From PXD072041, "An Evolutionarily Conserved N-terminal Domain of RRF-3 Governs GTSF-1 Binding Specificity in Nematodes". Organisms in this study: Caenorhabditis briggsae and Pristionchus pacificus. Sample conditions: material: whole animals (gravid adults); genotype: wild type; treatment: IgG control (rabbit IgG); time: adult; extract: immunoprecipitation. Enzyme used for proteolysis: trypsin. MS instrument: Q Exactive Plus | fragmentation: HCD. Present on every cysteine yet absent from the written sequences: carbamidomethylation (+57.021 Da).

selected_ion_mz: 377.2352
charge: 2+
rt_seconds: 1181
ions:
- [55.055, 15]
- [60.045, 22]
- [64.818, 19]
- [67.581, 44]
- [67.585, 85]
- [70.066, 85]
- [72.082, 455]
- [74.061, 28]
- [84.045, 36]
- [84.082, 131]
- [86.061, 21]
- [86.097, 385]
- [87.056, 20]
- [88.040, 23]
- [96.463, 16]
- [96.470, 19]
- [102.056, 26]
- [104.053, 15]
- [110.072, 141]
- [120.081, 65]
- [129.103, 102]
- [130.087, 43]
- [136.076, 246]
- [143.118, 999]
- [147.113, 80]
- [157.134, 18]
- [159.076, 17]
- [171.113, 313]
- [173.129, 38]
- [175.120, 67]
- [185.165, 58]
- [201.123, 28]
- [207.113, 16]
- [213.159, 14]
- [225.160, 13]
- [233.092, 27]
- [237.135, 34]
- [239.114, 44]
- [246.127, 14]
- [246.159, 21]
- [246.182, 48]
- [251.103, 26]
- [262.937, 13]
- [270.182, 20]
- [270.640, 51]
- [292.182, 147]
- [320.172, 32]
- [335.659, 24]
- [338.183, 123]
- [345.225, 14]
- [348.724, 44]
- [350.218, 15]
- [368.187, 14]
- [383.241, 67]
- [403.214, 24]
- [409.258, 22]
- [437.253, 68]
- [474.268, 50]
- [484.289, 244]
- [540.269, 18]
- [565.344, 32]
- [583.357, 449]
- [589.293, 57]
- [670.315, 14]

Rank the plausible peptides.
GLVTHVK, firm, 99%

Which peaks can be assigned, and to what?
147.113 is y(1), 246.182 is y(2), 383.241 is y(3), 484.289 is y(4), 583.357 is y(5), 292.182 is y(5)^2, 348.724 is y(6)^2, 171.113 is b(2), 270.182 is b(3), 129.103 is y(1)-H2O, 130.087 is y(1)-NH3, 565.344 is y(5)-H2O, 143.118 is a(2), 173.129 is int(VT-CO), 185.165 is int(LV-CO), 201.123 is int(VT), 213.159 is int(LV), 237.135 is int(HV), 239.114 is int(TH), 320.172 is int(VTH-H2O), 338.183 is int(VTH), 437.253 is int(VTHV), 72.082 is immonium V, 74.061 is immonium T, 84.082 is immonium K-NH3, 86.097 is immonium L/I, 110.072 is immonium H